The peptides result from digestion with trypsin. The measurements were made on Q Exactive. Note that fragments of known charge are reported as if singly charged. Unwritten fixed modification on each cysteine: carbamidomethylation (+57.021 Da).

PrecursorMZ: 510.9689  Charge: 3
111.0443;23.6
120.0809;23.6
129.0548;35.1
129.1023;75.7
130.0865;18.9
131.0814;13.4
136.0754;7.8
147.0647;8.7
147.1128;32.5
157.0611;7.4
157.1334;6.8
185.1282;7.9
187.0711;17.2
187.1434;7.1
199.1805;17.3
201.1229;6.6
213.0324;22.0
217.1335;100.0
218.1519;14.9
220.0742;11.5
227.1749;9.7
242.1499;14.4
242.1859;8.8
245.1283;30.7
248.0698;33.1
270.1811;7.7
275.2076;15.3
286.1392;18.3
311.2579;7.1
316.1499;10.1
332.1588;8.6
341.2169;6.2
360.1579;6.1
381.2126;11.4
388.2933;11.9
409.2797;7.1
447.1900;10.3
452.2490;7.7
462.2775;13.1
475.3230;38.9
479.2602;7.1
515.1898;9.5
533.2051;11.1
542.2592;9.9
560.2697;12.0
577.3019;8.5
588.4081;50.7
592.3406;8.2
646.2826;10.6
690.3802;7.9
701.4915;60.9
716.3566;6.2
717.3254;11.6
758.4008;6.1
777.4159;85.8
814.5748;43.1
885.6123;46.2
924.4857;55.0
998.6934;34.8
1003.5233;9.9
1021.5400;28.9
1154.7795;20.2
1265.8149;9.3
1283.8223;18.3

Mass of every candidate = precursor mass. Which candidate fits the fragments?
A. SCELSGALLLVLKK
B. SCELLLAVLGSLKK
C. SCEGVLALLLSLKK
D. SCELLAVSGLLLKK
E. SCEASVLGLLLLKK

C

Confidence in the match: 0.99
Interpreted peaks: y1 = 147.11, y2 = 275.21, y3 = 388.29, y4 = 475.32, y5 = 588.41, y6 = 701.49, y7 = 814.57, y8 = 885.61, y9 = 998.69, y11 = 1154.78, y12 = 1283.82, b2 = 248.07, b5 = 533.21, b6 = 646.28, b7 = 717.33, y1-H2O = 129.10, y1-NH3 = 130.09, y12-H2O = 1265.81, b5-H2O = 515.19, a2 = 220.07, int. GVL = 270.18, int. EGV = 286.14, int. GVLA = 341.22